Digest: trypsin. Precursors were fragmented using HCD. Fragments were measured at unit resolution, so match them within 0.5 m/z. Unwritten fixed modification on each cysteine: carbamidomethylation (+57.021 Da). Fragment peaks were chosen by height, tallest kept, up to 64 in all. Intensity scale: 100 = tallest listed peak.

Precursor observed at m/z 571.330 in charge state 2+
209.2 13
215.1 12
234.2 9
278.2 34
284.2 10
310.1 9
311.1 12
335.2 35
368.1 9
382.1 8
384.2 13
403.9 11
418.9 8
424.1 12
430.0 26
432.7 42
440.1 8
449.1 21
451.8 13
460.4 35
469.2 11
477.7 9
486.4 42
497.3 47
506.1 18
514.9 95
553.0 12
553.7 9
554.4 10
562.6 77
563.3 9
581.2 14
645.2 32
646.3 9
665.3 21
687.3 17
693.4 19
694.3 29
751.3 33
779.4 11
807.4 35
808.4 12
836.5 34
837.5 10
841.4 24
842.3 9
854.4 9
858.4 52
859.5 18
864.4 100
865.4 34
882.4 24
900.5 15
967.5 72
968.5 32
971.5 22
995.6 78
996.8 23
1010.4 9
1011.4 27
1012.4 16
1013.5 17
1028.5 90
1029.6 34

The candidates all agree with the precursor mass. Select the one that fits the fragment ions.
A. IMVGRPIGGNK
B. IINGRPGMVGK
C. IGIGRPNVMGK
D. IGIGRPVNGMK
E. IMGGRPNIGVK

Pick D, IGIGRPVNGMK. Ion matches (b and y): 5 for A, 5 for B, 13 for C, 18 for D and 4 for E.

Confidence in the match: firm
Ions assigned: [(278.2, "y2"), (335.2, "y3"), (449.1, "y4"), (645.2, "y6"), (858.4, "y8"), (971.5, "y9"), (486.4, "y9++"), (1028.5, "y10"), (514.9, "y10++"), (284.2, "b3"), (497.3, "b5"), (693.4, "b7"), (807.4, "b8"), (864.4, "b9"), (432.7, "b9++"), (995.6, "b10"), (841.4, "y8-NH3"), (562.6, "parent-H2O++"), (646.3, "y6 13C"), (808.4, "b8 13C"), (842.3, "y8-NH3 13C"), (859.5, "y8 13C"), (865.4, "b9 13C"), (996.8, "b10 13C"), (1029.6, "y10 13C")]